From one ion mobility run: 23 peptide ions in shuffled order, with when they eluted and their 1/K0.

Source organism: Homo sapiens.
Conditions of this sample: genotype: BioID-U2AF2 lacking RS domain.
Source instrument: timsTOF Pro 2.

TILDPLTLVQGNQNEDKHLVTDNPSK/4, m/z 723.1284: 76.9 min, 1/K0 0.988
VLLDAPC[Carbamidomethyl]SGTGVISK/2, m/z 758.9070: 61.0 min, 1/K0 1.055
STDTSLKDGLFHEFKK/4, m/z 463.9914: 54.5 min, 1/K0 0.816
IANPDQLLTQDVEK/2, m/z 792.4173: 67.6 min, 1/K0 1.069
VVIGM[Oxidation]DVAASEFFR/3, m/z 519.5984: 78.5 min, 1/K0 0.823
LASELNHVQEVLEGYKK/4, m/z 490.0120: 65.8 min, 1/K0 0.832
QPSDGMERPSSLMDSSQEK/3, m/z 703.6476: 45.8 min, 1/K0 0.918
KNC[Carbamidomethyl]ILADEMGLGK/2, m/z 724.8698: 66.9 min, 1/K0 1.041
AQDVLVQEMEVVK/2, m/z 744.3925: 72.4 min, 1/K0 1.043
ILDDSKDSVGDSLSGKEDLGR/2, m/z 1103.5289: 53.4 min, 1/K0 1.309
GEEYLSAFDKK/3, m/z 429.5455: 49.7 min, 1/K0 0.761
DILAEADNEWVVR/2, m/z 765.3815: 80.6 min, 1/K0 1.053
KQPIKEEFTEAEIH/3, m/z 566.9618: 42.7 min, 1/K0 0.887
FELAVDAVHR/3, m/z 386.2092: 56.0 min, 1/K0 0.762
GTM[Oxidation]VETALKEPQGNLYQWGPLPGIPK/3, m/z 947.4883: 83.6 min, 1/K0 1.032
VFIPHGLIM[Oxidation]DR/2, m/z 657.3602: 60.2 min, 1/K0 0.985
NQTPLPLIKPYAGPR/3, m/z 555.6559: 62.1 min, 1/K0 0.952
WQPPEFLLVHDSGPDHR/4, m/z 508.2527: 72.4 min, 1/K0 0.808
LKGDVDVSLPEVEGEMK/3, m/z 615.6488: 67.1 min, 1/K0 0.918
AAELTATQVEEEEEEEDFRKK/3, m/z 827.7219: 53.9 min, 1/K0 1.016
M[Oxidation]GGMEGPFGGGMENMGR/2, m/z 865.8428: 63.2 min, 1/K0 1.056
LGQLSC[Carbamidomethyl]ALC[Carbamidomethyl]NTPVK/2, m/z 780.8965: 60.7 min, 1/K0 1.066
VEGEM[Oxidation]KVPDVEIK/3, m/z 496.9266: 46.9 min, 1/K0 0.855